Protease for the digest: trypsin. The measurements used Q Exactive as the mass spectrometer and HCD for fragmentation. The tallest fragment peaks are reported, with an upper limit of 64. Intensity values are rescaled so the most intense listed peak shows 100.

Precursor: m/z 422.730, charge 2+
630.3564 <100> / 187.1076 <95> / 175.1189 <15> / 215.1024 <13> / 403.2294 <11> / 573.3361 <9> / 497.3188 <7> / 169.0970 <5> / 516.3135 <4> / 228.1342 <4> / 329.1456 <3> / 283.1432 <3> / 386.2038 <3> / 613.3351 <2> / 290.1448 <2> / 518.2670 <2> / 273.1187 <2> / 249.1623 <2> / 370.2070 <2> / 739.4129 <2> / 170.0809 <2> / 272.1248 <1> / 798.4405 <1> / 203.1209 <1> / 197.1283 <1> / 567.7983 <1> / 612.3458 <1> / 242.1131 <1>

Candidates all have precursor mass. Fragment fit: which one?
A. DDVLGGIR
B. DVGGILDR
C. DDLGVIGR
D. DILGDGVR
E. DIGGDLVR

Pick B, DVGGILDR. Looking at matched b and y ions, we get 1 for A, 9 for B, 1 for C, 1 for D and 1 for E.

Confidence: 99%
Fragment annotation:
630.3564 y6
187.1076 a2
175.1189 y1
215.1024 b2
403.2294 y3
573.3361 y5
516.3135 y4
228.1342 internal GGI
329.1456 b4
386.2038 y3-17
613.3351 y6-17
290.1448 y2
273.1187 y2-17
272.1248 b3
612.3458 y6-18